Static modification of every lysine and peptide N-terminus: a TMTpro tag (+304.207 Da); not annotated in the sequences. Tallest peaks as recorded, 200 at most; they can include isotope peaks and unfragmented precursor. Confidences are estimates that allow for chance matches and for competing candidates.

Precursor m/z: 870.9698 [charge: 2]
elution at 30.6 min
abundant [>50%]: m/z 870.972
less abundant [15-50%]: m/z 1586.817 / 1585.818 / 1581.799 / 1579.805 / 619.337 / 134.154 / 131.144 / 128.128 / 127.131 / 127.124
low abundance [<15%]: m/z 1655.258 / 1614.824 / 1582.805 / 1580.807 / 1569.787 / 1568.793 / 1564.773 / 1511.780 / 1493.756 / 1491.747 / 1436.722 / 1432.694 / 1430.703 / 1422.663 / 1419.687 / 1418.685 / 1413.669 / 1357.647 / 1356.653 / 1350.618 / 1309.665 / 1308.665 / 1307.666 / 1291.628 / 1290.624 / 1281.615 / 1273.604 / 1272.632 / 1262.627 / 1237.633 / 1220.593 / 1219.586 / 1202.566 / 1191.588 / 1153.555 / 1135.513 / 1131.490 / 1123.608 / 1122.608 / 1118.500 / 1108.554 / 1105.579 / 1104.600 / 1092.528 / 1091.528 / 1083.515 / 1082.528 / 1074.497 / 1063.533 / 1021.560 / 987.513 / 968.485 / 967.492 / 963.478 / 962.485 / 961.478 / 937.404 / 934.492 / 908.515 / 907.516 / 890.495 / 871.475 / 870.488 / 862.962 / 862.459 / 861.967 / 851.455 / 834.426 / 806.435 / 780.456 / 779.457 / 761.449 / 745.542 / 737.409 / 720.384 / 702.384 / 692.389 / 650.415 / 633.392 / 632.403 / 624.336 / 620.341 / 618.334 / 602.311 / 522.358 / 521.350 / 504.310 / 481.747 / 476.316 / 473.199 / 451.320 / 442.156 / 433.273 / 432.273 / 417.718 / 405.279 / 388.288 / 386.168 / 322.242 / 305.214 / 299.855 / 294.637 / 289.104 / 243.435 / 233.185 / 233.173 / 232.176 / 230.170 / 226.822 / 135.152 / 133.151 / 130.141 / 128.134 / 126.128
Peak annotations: reporter ion 126.13, reporter ion 127.12, reporter ion 127.13, reporter ion 128.13, reporter ion 128.13, reporter ion 130.14, reporter ion 131.14, reporter ion 133.15, reporter ion 134.15, reporter ion 135.15, tag ion 305.21, int. QEQ 386.17, a1 405.28, b1 433.27, y1 451.32, int. TNQE 473.20, a2 476.32, b2 504.31, y2 522.36, b3-NH3 602.31, b3 619.34, b3 M+1 620.34, y3-H2O 632.40, y3-NH3 633.39, y3 650.42, a4 692.39, b4 720.38, y4-H2O 761.45, y4 779.46, y4 M+1 780.46, a5 806.44, b5 834.43, precursor-H2O 2+ 861.97, precursor-NH3 2+ 862.46, precursor-NH3 2+ M+1 862.96, precursor 2+ 870.97, precursor 2+ M+1 871.48, y5-NH3 890.50, y5 907.52, y5 M+1 908.52, a6 934.49, b6 962.49, y6 1021.56, a7 1063.53, b7-NH3 1074.50, b7 1091.53, b7 M+1 1092.53, y7-H2O 1104.60, y7-NH3 1105.58, y7 1122.61, y7 M+1 1123.61, a8 1191.59, b8-NH3 1202.57, b8 1219.59, b8 M+1 1220.59, y8 1237.63, a9 1262.63, b9-NH3 1273.60, b9 1290.62, b9 M+1 1291.63, y9 1308.67, y9 M+1 1309.67
Match: QADTNQEQAK
Posterior probability: 99%
Molecular formula: C60[13C]14H123N17[15N]4O26 | Precursor mass error: -2.8 ppm | Intensity explained: 75% | Measured neutral mass: 1739.925 Da | Order not shown by the fragments: none

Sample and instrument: Proteins were subjected to digestion with trypsin. Measurements were performed with Orbitrap Fusion Lumos as the instrument.